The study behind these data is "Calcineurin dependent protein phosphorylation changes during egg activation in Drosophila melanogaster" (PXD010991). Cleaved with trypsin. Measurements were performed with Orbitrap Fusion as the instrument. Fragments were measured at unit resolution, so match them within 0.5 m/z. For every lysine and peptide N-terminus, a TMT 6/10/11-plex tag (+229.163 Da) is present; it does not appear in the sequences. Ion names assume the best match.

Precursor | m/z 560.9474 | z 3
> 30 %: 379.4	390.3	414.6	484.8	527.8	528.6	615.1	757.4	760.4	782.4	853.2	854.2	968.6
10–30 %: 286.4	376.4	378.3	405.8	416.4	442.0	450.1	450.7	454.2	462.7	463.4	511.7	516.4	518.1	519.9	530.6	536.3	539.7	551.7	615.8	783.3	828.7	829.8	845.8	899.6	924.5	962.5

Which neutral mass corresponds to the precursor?
The expression (m/z − 1.00728) × 3 evaluates to 1679.820 Da.

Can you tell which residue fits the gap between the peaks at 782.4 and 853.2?
Observed difference: 70.8. Matching residue: alanine (A). Residue mass: 71.0.

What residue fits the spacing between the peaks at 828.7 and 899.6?
For a gap of 70.9, the match is alanine (A), with residue mass 71.0.

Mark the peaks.
y3 390.3
y6 782.4
y7 853.2
y8 924.5
y8^2+ 462.7
b3 516.4
b6 757.4
b7 828.7
b8 899.6
b8^2+ 450.7
y7-H3PO4^2+ 378.3
b7-H2O^2+ 405.8
b9-H3PO4 968.6
b9-H3PO4^2+ 484.8
p-H3PO4^3+ 528.6
y6 13C 783.3
y7 13C 854.2

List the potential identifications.
ASQIGAAAS[+79.9663]PQSQR
Posterior probability: 99%